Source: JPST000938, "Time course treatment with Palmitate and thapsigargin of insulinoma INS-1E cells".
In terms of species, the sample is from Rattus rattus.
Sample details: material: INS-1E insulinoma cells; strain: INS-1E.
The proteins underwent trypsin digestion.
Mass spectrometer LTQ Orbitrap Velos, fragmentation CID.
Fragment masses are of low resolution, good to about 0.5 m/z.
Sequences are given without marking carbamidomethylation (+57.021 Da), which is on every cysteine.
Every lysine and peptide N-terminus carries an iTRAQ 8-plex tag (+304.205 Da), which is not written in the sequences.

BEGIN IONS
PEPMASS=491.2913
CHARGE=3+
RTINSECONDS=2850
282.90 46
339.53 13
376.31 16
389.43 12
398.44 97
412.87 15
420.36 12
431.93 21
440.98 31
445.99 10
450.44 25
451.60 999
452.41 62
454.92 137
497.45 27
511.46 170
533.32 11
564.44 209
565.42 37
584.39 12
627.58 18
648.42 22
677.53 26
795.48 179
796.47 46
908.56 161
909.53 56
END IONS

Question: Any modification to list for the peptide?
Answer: Yes, report oxidation on M4.

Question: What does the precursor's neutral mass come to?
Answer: That works out to 1470.852 Da: (m/z − 1.00728) × 3.

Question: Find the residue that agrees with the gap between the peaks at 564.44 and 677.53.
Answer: The distance between the peaks is 113.09, which fits the residue mass of leucine or isoleucine (L/I), 113.08.

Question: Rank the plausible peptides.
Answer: DLDM[Oxidation]LIK (0.90); or TGTLTENK (0.05)

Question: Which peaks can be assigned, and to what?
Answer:
- y(1), 451.60
- y(2), 564.44
- y(2) 2+, 282.90
- y(3), 677.53
- b(1), 420.36
- b(3), 648.42
- b(4), 795.48
- b(4) 2+, 398.44
- b(5), 908.56
- b(5) 2+, 454.92
- b(6) 2+, 511.46
- y(1) iso1, 452.41
- y(2) iso1, 565.42
- b(4) iso1, 796.47
- b(5) iso1, 909.53

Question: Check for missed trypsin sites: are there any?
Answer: Count: 0.

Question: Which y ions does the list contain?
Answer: y1, y2 and y3.

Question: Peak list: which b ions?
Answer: b1, b3, b4, b5 and b6.